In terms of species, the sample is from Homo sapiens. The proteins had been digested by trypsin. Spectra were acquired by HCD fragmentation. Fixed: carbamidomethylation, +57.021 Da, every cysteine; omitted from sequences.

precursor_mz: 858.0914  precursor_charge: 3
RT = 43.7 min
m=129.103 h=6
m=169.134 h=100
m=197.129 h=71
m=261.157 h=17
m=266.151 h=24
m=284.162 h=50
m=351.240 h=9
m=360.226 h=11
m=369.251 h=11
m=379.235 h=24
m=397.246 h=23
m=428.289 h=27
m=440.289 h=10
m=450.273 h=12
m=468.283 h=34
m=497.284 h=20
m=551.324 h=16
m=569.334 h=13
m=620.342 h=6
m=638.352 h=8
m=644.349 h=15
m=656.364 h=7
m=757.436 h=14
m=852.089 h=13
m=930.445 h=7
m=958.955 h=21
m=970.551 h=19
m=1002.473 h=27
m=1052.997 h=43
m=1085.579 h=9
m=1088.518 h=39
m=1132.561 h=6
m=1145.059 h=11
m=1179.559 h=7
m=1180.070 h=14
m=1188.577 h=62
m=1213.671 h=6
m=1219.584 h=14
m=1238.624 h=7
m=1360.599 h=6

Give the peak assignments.
261.157 [y2 +NK], 360.226 [y3 +V], 497.284 [y4 +H], 644.349 [y5 +F], 757.436 [y6 +L], 970.551 [y9 +GGV], 1085.579 [y10 +D], 1213.671 [y11 +K], 930.445 [y17^2], 958.955 [y18^2 +G], 1002.473 [y19^2 +S], 1052.997 [y20^2 +T], 1088.518 [y21^2 +A], 1145.059 [y22^2 +L], 1188.577 [y23^2 +S], 197.129 [b2 +PV], 284.162 [b3 +S], 397.246 [b4 +L], 468.283 [b5 +A], 569.334 [b6 +T], 656.364 [b7 +S], 129.103 [y1-H2O], 1179.559 [y23-H2O^2], 1180.070 [y23-NH3^2], 266.151 [b3-H2O], 379.235 [b4-H2O], 450.273 [b5-H2O], 551.324 [b6-H2O], 638.352 [b7-H2O], 169.134 [a2], 369.251 [a4], 440.289 [a5], 852.089 [parent-H2O^3]

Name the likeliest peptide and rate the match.
PVSLATSGGSEEEDKDGGVLFHVNK
Confidence in the match: 0.99
Other possibilities: n/a